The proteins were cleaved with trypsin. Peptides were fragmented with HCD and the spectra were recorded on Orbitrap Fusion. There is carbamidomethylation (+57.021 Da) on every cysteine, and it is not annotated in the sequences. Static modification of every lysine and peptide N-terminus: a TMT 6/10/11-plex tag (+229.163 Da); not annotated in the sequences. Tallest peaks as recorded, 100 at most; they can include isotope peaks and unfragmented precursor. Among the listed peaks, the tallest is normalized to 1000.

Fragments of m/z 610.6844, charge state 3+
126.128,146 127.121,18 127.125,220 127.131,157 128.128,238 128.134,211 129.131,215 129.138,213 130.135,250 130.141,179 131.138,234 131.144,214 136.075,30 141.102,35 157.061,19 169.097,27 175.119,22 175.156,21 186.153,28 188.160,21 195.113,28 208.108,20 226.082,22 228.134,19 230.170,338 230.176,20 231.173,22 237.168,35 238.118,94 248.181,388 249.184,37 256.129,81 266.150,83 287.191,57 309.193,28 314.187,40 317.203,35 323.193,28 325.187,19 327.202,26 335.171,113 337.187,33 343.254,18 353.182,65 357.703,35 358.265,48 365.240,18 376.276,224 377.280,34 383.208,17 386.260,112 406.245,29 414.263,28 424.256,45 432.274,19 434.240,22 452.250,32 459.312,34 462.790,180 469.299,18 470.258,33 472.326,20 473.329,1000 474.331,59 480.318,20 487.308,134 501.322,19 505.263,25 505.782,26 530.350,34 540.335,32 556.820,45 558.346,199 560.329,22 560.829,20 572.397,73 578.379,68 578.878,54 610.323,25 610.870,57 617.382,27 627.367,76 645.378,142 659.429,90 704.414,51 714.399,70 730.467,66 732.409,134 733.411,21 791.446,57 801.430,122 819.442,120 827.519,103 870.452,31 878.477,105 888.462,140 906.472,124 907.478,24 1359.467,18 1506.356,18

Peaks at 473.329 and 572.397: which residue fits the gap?
It works out to 99.068, which fits valine (V) (residue mass 99.068).

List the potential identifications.
GVTASSSSPPASVPK [almost certain, 99%]

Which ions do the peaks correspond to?
- reporter, 126.13
- reporter, 127.12
- reporter, 127.13
- reporter, 127.13
- reporter, 128.13
- reporter, 128.13
- reporter, 129.13
- reporter, 129.14
- reporter, 130.14
- reporter, 130.14
- reporter, 131.14
- reporter, 131.14
- internal-PA-28, 141.10
- internal-PA, 169.10
- internal-PP, 195.11
- whole tag, 230.17
- whole tag isotope, 231.17
- y2^2+, 237.17
- internal-PAS-18, 238.12
- internal-PAS, 256.13
- internal-PPA, 266.15
- b1, 287.19
- internal-SPPA, 353.18
- a2, 358.27
- y1, 376.28
- y1 isotope, 377.28
- b2, 386.26
- y6^2+, 414.26
- internal-PPASV, 452.25
- a3, 459.31
- y7^2+, 462.79
- b3-18, 469.30
- y2, 473.33
- y2 isotope, 474.33
- b3, 487.31
- a4, 530.35
- b4-18, 540.34
- b4, 558.35
- y3, 572.40
- a5, 617.38
- b5-18, 627.37
- b5, 645.38
- y4, 659.43
- a6, 704.41
- b6-18, 714.40
- y5, 730.47
- b6, 732.41
- b6 isotope, 733.41
- a7, 791.45
- b7-18, 801.43
- b7, 819.44
- y6, 827.52
- a8, 878.48
- b8-18, 888.46
- b8, 906.47
- b8 isotope, 907.48

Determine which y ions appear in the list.
y1, y2, y3, y4, y5, y6 and y7.

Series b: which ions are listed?
b1, b2, b3, b4, b5, b6, b7 and b8.